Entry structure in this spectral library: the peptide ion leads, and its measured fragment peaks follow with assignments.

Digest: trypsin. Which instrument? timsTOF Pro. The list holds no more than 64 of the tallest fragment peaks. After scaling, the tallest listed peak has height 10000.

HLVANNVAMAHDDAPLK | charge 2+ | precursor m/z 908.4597
1815.912;10000 (parent)
1797.904;776
1565.769;568 (y15)
899.457;357 (parent-H2O^2)
1669.809;310 (b16)
357.248;283 (y3)
748.408;256 (b7)
997.471;225 (y9)
350.218;208 (b3)
649.341;199 (b6)
1556.724;194 (b15)
1678.863;187 (y16)
1466.700;168 (y14)
428.283;164 (y4)
783.896;160
332.204;134 (b3-H2O)
866.437;128 (y8)
1068.505;122 (y10)
543.314;120 (y5)
795.398;117 (y7)
1780.885;105
Reliability: 0.99